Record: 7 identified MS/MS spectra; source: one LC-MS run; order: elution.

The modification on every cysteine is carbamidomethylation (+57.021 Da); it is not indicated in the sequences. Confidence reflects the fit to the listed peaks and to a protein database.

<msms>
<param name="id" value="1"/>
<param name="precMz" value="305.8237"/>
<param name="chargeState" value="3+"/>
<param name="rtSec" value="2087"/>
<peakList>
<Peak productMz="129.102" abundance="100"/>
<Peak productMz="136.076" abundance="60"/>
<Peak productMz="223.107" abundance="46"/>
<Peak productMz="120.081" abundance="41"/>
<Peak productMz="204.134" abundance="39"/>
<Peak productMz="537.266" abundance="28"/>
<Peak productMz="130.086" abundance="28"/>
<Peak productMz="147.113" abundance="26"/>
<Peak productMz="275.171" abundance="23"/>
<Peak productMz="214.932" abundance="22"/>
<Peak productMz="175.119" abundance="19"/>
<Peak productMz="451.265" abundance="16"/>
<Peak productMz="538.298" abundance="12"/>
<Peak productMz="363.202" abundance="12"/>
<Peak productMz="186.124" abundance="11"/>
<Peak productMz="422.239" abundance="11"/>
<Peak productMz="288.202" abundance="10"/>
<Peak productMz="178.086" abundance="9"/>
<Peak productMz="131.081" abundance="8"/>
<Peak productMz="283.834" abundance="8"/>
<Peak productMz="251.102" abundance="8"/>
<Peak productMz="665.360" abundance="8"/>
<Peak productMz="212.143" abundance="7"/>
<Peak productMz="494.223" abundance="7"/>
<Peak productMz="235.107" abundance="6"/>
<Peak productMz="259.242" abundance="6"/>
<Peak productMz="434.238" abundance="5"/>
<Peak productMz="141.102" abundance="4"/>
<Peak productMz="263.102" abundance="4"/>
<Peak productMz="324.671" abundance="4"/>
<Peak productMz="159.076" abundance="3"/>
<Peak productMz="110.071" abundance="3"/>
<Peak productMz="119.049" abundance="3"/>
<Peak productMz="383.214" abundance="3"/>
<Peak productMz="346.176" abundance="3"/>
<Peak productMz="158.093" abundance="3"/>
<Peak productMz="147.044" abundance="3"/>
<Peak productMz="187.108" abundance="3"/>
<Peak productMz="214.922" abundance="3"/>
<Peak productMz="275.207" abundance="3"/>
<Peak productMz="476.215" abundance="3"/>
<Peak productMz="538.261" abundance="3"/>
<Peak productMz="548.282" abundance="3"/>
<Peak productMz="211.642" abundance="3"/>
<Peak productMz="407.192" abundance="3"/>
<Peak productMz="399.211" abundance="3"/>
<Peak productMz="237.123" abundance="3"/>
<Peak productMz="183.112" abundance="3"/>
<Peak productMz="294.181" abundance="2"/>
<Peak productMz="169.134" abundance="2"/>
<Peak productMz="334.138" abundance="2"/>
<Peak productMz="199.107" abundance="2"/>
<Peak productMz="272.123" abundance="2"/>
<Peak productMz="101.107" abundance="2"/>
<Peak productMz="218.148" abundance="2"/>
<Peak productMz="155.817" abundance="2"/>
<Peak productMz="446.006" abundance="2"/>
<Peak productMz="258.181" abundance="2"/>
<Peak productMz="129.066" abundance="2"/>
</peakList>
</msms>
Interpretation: SYKDFAGK, probability 99%
Peaks accounted for: 101.11 imm K, 120.08 imm F, 129.07 int AG, 129.10 y1-H2O, 130.09 y1-NH3, 136.08 imm Y, 147.11 y1, 186.12 y2-H2O, 187.11 y2-NH3, 204.13 y2, 223.11 a2, 235.11 int DF-CO, 251.10 b2, 263.10 int DF, 275.17 y3, 324.67 y6-NH3 2+, 334.14 int DFA, 407.19 int YKD, 422.24 y4, 476.22 b4-H2O, 494.22 b4, 537.27 y5, 665.36 y6

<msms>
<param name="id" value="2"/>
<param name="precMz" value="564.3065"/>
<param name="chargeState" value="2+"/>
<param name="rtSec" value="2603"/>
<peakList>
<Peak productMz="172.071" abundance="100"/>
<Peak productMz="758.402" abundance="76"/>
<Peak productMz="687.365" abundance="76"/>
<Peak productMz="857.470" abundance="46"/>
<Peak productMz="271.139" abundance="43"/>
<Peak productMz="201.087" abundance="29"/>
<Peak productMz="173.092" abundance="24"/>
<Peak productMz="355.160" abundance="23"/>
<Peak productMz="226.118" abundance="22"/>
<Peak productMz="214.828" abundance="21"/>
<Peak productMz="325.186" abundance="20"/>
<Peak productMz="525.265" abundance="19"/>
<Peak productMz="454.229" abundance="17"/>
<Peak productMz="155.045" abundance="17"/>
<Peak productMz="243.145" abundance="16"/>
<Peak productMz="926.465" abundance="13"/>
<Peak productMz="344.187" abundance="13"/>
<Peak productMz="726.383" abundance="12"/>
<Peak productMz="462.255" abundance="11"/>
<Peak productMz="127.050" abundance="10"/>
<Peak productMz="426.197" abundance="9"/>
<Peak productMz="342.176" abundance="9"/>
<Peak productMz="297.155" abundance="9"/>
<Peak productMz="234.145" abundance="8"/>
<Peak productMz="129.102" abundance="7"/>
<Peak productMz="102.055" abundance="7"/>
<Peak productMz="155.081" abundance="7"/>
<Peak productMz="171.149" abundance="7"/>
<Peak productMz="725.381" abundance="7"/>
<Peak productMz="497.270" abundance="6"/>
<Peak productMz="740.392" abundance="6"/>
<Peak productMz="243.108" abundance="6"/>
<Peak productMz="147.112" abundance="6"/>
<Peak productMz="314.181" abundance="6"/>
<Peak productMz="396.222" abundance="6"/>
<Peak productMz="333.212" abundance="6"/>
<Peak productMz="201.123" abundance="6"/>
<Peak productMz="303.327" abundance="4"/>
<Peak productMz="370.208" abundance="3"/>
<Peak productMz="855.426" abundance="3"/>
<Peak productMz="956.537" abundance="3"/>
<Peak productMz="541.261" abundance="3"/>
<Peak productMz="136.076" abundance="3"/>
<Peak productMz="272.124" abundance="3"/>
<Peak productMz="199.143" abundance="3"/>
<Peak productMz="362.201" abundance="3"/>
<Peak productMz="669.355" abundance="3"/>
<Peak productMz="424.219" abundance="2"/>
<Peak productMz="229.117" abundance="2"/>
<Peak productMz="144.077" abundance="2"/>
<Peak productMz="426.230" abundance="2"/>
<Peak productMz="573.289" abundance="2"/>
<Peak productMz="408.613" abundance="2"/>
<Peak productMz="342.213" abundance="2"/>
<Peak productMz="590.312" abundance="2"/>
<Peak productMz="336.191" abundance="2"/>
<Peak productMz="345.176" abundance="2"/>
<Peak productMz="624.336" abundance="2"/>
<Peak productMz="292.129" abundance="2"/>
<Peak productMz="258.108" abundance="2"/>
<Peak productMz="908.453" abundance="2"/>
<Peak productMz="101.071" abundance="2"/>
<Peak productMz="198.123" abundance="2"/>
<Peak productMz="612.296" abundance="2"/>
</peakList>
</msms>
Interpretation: GNVVAPQEVSK, probability 99%
Peaks accounted for: 101.07 imm Q, 102.06 imm E, 129.10 y1-H2O, 144.08 a2, 147.11 y1, 155.05 b2-NH3, 171.15 int VV-CO, 172.07 b2, 198.12 int PQ-CO, 199.14 int VV, 201.12 int EV-CO, 226.12 int PQ, 229.12 int EV, 234.15 y2, 243.15 a3, 258.11 int QE, 271.14 b3, 297.16 int APQ, 333.21 y3, 342.21 a4, 344.19 y6 2+, 355.16 int PQE, 370.21 b4, 396.22 int VAPQ, 424.22 b5-NH3, 426.20 int APQE, 454.23 int PQEV, 462.26 y4, 541.26 int PQEVS, 573.29 y5-NH3, 590.31 y5, 669.36 y6-H2O, 687.37 y6, 740.39 y7-H2O, 758.40 y7, 857.47 y8, 956.54 y9
Looks chimeric with: AEAESLYQSK, 2+, precursor 563.27. Ions: 201.09 b2, 272.12 b3, 362.20 y3, 525.27 y4, 725.38 y6

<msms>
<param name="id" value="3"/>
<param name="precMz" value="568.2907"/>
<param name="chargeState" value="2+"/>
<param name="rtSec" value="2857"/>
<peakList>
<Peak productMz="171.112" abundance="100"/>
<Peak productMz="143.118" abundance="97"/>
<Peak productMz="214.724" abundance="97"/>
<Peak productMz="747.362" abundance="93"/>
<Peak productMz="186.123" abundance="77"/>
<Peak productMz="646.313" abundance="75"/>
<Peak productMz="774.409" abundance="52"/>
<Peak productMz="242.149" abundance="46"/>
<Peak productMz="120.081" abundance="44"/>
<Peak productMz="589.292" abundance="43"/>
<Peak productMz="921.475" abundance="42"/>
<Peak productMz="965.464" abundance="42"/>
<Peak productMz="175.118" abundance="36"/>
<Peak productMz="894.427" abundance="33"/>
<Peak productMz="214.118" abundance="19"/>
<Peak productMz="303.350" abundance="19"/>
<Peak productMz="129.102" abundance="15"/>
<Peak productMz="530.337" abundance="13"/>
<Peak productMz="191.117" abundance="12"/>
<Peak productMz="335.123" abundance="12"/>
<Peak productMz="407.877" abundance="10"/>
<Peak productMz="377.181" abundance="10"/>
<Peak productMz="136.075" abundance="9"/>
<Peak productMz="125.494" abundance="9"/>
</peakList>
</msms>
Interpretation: AVAFTGPSNSGK, probability 90%
Peaks accounted for: 120.08 imm F, 129.10 y1-H2O, 143.12 a2, 171.11 b2, 186.12 y2-H2O, 242.15 b3, 377.18 int AFTG, 589.29 y6, 646.31 y7, 747.36 y8, 894.43 y9, 965.46 y10

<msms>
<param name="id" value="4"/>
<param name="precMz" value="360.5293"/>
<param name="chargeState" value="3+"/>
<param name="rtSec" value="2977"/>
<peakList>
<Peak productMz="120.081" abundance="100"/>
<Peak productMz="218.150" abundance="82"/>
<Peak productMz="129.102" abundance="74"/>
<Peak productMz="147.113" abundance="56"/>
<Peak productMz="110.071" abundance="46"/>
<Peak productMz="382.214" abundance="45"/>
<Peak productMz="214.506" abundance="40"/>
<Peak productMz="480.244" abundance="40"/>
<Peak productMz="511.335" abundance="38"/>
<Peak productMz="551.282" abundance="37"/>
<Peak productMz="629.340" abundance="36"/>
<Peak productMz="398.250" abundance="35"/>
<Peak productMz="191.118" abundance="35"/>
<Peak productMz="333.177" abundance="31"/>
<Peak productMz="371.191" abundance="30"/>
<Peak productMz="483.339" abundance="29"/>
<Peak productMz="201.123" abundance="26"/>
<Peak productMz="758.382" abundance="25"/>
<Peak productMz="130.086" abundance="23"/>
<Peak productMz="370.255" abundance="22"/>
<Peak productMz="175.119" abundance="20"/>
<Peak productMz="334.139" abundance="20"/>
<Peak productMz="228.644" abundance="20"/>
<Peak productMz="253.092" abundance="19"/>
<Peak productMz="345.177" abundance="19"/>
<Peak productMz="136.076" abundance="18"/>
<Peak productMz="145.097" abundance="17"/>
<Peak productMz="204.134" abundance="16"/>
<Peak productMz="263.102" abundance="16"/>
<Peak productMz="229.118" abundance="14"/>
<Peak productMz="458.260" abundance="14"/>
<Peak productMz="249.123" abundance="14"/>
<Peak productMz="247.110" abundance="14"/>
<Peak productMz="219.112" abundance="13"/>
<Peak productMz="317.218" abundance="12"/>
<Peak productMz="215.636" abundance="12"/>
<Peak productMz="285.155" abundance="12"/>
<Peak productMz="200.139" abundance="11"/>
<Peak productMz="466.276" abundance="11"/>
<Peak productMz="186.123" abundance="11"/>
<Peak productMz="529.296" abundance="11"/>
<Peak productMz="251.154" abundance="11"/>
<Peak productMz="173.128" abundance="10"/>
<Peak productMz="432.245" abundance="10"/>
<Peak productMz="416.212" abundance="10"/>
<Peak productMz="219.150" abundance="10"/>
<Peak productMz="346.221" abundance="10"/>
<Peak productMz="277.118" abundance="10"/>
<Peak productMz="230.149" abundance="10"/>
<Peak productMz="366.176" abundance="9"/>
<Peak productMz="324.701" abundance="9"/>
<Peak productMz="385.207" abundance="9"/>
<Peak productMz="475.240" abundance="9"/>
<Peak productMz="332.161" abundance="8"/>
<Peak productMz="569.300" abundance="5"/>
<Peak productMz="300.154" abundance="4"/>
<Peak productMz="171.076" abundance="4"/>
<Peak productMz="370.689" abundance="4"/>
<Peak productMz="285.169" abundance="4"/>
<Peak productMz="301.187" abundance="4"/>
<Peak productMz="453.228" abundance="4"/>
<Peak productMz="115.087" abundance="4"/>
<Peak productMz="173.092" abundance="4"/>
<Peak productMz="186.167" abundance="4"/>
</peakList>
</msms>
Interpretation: TKDIAAFDAK, probability 99%
Peaks accounted for: 120.08 imm F, 129.10 y1-H2O, 130.09 y1-NH3, 147.11 y1, 173.09 b3 2+, 200.14 y2-H2O, 201.12 y2-NH3, 218.15 y2, 230.15 b2, 300.15 int DIA, 333.18 y3, 334.14 int AFD, 345.18 b3, 371.19 int DIAA, 458.26 b4, 480.24 y4, 529.30 b5, 551.28 y5

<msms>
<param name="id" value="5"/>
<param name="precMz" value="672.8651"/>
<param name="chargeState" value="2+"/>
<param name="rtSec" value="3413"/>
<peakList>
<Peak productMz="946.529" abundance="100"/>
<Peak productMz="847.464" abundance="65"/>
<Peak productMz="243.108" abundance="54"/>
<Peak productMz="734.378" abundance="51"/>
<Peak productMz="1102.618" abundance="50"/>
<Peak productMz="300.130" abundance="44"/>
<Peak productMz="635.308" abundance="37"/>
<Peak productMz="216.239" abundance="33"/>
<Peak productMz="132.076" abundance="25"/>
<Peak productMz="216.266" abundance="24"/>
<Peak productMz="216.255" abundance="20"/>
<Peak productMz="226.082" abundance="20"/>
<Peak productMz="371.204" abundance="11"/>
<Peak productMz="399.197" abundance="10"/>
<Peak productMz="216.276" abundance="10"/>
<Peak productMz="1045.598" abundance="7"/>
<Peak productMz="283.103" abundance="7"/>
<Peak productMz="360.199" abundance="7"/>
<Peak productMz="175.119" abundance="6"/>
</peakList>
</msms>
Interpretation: NQGVVIVSTSGGAR, probability 99%
Peaks accounted for: 175.12 y1, 226.08 b2-NH3, 243.11 b2, 283.10 b3-NH3, 300.13 b3, 360.20 y4, 371.20 a4, 399.20 b4, 635.31 y7, 734.38 y8, 847.46 y9, 946.53 y10, 1045.60 y11, 1102.62 y12

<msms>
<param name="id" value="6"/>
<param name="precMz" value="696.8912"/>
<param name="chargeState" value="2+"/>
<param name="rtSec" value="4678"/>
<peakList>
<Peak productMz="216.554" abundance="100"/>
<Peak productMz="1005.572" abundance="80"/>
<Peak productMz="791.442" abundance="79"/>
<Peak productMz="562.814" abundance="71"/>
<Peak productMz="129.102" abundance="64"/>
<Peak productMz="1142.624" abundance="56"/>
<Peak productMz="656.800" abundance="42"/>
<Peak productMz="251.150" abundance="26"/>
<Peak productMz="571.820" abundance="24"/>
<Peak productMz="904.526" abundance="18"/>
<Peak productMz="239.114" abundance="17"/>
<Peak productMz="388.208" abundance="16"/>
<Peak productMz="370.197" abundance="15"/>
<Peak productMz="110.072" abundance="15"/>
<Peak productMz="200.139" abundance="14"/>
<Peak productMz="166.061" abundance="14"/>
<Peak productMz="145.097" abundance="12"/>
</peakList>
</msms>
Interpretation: LHHTLPAFITSR, probability 90%
Peaks accounted for: 110.07 imm H, 239.11 int HT, 251.15 b2, 370.20 b3-H2O, 388.21 b3, 562.81 y10-H2O 2+, 571.82 y10 2+, 791.44 y7, 904.53 y8, 1005.57 y9, 1142.62 y10

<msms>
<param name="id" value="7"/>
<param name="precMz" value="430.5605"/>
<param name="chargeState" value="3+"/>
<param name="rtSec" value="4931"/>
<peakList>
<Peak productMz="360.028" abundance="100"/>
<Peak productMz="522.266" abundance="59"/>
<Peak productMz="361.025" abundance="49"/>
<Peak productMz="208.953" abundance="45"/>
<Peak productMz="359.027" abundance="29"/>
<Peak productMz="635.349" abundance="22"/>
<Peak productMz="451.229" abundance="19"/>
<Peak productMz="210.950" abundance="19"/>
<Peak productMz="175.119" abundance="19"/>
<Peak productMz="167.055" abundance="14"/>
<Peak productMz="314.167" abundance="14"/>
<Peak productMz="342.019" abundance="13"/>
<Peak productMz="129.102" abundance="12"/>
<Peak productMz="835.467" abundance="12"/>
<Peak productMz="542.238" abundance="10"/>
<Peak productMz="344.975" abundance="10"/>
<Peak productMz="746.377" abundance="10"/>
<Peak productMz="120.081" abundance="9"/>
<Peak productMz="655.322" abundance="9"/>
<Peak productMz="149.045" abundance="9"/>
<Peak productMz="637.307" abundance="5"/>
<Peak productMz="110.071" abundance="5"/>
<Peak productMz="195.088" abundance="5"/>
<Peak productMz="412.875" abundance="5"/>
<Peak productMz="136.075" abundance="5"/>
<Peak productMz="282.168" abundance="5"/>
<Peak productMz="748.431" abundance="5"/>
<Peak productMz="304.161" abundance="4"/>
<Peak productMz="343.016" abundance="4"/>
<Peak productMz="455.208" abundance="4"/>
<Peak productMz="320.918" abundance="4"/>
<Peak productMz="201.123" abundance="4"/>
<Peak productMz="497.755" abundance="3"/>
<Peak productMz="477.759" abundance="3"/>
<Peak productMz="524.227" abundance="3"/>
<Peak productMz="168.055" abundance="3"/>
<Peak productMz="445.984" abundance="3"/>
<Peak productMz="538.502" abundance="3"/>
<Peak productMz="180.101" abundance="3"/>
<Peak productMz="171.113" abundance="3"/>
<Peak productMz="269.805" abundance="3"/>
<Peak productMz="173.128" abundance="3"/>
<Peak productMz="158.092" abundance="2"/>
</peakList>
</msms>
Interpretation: LM[+15.9949]GHSLIAFER, probability 99%
Peaks accounted for: 110.07 imm H, 120.08 imm F, 158.09 y1-NH3, 175.12 y1, 304.16 y2, 451.23 y3, 455.21 b4, 477.76 y8-H2O 2+, 522.27 y4, 524.23 b5-H2O, 542.24 b5, 635.35 y5, 637.31 b6-H2O, 655.32 b6, 748.43 y6, 835.47 y7

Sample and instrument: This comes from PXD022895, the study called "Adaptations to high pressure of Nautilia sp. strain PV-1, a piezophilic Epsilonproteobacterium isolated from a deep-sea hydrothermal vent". Taxonomy: Nautilia sp. PV-1. Sample conditions: strain: PV-1; material: cells; genome: NZ_CP026530. For digestion, trypsin was used. Instrument of acquisition: Q Exactive HF.